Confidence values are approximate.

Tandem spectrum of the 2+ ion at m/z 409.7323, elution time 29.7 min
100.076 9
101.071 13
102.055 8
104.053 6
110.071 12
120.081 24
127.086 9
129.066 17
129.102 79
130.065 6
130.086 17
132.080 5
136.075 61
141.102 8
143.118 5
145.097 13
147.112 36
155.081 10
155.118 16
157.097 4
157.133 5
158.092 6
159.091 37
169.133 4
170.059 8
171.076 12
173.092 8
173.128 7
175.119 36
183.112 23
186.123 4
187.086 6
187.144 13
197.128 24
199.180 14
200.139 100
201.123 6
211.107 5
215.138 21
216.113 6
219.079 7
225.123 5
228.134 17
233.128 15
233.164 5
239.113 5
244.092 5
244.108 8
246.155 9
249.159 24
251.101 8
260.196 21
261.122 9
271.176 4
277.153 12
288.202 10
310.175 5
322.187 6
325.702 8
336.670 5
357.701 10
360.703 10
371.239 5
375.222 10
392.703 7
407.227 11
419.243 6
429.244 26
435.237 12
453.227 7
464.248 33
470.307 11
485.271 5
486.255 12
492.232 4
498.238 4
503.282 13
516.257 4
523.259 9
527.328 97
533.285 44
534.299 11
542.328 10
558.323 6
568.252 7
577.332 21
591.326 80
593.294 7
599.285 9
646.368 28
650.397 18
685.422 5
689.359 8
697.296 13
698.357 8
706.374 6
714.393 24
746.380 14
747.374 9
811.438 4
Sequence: NLGVM[Oxidation]LR [0.90] or ATLNMLR [0.05]
PTMs: oxidation on M5
Chemical formula: C34H63N11O10S
Explained intensity: 26%
Bond coverage: 4 of 6
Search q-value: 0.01
Protein match: 60S ribosomal protein L4-like (LOC116300912, A0A6P8IGA8)
Residues: 319-325
Interpreted peaks for the leading candidate: imm M 104.053; y1-NH3 158.092; y1 175.119; a2 200.139; b2-NH3 211.107; b2 228.134; y2-NH3 271.176; y2 288.202; y3-CH4SO 371.239; y3 435.237; y4-CH4SO 470.307; y5-CH4SO 527.328; y5 591.326
Probably mixed in: AGWQDLK (2+), giving b2 129.066; y1 147.112; y2 260.196; y3 375.222; y4 503.282; y5 689.359; y6 746.380

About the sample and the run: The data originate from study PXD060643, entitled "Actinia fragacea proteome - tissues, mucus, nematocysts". Derived from Actinia fragacea. The protease here was trypsin. The measurements were made on Q Exactive HF.